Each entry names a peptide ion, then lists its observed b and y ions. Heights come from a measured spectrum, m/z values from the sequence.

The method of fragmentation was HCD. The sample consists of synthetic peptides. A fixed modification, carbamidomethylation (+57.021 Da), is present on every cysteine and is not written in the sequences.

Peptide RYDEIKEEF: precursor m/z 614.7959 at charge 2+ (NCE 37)
166.086 29 y1
295.129 2 y2
320.172 3 b2
435.199 36 b3
467.735 34 b7^2
532.256 17 b8^2
552.266 5 y4
564.241 100 b4
677.325 69 b5
805.420 41 b6
934.463 10 b7
1063.505 2 b8

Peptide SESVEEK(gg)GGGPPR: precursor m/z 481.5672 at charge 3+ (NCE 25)
175.119 2 y1
185.116 3 y3^2
213.627 2 y4^2
217.082 52 b2
242.137 2 y5^2
270.648 3 y6^2
272.172 4 y2
304.114 10 b3
369.224 13 y3
391.717 16 y7^2
426.246 8 y4
456.238 10 y8^2
483.267 20 y5
520.760 26 y9^2
540.289 48 y6
570.294 15 y10^2
613.810 100 y11^2
678.331 4 y12^2
782.427 5 y7
911.469 7 y8
1040.512 8 y9

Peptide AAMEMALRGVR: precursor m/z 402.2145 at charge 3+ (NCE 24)
143.081 8 b2
175.119 3 y1
336.219 2 y6^2
401.739 18 y7^2
466.261 37 y8^2
531.781 100 y9^2
567.300 31 y10^2

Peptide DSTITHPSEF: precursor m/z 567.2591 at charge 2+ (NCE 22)
166.086 77 y1
203.066 30 b2
304.114 17 b3
417.198 13 b4
466.230 40 y8^2
479.214 50 y4
509.746 7 y9^2
518.246 7 b5
616.273 20 y5
655.305 17 b6
717.320 100 y6
830.404 63 y7
839.389 7 b8
931.452 60 y8
968.432 43 b9

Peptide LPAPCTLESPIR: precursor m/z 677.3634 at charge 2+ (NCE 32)
175.119 4 y1
211.144 24 b2
282.181 14 b3
385.256 3 y3
472.288 12 y4
488.250 2 y8^2
536.776 100 y9^2
572.295 11 y10^2
601.330 8 y5
620.821 19 y11^2
714.414 9 y6
815.462 19 y7
975.493 14 y8
1072.546 68 y9
1143.583 28 y10
1240.635 6 y11

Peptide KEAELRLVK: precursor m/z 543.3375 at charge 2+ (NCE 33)
147.113 16 y1
246.181 4 y2
258.145 7 b2
329.182 2 b3
359.265 2 y3
364.208 4 b6^2
414.769 2 y7^2
420.751 4 b7^2
458.225 2 b4
470.285 16 b8^2
479.290 15 y8^2
515.366 5 y4
628.450 29 y5
727.410 4 b6
757.493 17 y6
828.530 98 y7
840.494 4 b7
939.562 25 b8
957.573 100 y8